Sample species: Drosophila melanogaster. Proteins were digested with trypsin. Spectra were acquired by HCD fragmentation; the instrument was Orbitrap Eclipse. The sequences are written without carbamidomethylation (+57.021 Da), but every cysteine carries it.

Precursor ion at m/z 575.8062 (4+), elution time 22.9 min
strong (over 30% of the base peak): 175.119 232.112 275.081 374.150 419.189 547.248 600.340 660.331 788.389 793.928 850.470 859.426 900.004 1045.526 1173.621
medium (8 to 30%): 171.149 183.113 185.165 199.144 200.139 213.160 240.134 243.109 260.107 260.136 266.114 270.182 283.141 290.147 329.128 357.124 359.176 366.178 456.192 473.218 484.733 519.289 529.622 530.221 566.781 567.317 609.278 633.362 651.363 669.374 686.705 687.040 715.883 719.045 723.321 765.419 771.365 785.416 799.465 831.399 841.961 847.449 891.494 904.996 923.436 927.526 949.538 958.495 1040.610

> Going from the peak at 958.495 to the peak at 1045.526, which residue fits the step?
The difference is 87.031, which corresponds to serine (S), residue mass 87.032.

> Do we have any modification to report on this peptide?
No, none to report.

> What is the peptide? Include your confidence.
1) GANCVVLGVEKKSVAQLQEDR [99%]

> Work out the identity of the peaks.
y1	175.119
y2	290.147
y3	419.189
y4	547.248
y5	660.331
y6	788.389
y7	859.426
y8	958.495
y9	1045.526
y10	1173.621
y11²⁺	651.363
y12²⁺	715.883
y13²⁺	765.419
y14²⁺	793.928
y14³⁺	529.622
y15²⁺	850.470
y15³⁺	567.317
y16²⁺	900.004
y16³⁺	600.340
y17²⁺	949.538
y17³⁺	633.362
y18³⁺	686.705
b3	243.109
y4-NH3	530.221
y6-NH3	771.365
y14-NH3²⁺	785.416
y15-NH3²⁺	841.961
y16-NH3²⁺	891.494
int. VV-CO	171.149
int. VL-CO	185.165
int. VV	199.144
int. VL	213.160
int. CV-CO	232.112
int. CV	260.107
int. VLG	270.182
int. NC	275.081
int. CVV	359.176
int. NCV	374.150
int. NCVV	473.218
y18³⁺ M+1	687.040

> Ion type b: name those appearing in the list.
b3.

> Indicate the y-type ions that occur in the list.
y1, y2, y3, y4, y5, y6, y7, y8, y9, y10, y11, y12, y13, y14, y15, y16, y17 and y18.